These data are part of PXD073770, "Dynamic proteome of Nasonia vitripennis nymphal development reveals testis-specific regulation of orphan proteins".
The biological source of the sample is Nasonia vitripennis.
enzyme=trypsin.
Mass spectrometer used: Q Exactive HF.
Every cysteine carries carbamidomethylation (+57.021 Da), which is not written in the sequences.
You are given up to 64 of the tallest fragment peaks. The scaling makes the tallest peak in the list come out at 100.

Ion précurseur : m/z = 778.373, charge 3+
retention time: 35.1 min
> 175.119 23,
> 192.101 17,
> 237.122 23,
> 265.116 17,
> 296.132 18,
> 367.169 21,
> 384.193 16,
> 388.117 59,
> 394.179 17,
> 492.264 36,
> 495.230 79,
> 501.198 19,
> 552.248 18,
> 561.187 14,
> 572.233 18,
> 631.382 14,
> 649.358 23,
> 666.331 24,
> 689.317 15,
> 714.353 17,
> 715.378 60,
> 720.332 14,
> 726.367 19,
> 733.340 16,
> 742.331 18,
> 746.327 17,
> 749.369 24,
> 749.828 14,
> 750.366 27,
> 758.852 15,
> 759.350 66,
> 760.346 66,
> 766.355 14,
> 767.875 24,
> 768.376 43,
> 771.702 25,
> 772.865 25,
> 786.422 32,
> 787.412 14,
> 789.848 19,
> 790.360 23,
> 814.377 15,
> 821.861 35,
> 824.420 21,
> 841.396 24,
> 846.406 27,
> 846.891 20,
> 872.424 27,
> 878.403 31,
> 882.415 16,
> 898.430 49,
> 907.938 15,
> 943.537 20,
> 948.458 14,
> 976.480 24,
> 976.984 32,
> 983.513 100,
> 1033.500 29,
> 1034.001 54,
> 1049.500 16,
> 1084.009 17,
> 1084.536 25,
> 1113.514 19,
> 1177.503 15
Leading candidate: EEM(+15.99)LAAQGTSTSQPPDELKER (60%)
Observed mass: 2332.097 Da
Peak labels:
> 175.119 23 "y1",
> 192.101 17 "?",
> 237.122 23 "?",
> 265.116 17 "?",
> 296.132 18 "?",
> 367.169 21 "?",
> 384.193 16 "?",
> 388.117 59 "b3-H2O",
> 394.179 17 "?",
> 492.264 36 "y8²⁺",
> 495.230 79 "?",
> 501.198 19 "b4-H2O",
> 552.248 18 "?",
> 561.187 14 "?",
> 572.233 18 "b5-H2O",
> 631.382 14 "?",
> 649.358 23 "?",
> 666.331 24 "?",
> 689.317 15 "?",
> 714.353 17 "?",
> 715.378 60 "?",
> 720.332 14 "?",
> 726.367 19 "?",
> 733.340 16 "?",
> 742.331 18 "?",
> 746.327 17 "?",
> 749.369 24 "?",
> 749.828 14 "?",
> 750.366 27 "?",
> 758.852 15 "?",
> 759.350 66 "?",
> 760.346 66 "?",
> 766.355 14 "?",
> 767.875 24 "?",
> 768.376 43 "?",
> 771.702 25 "?",
> 772.865 25 "?",
> 786.422 32 "?",
> 787.412 14 "?",
> 789.848 19 "?",
> 790.360 23 "?",
> 814.377 15 "?",
> 821.861 35 "?",
> 824.420 21 "?",
> 841.396 24 "?",
> 846.406 27 "?",
> 846.891 20 "?",
> 872.424 27 "y16²⁺",
> 878.403 31 "?",
> 882.415 16 "?",
> 898.430 49 "?",
> 907.938 15 "y17²⁺",
> 943.537 20 "?",
> 948.458 14 "?",
> 976.480 24 "?",
> 976.984 32 "?",
> 983.513 100 "y8",
> 1033.500 29 "?",
> 1034.001 54 "?",
> 1049.500 16 "?",
> 1084.009 17 "?",
> 1084.536 25 "?",
> 1113.514 19 "?",
> 1177.503 15 "?"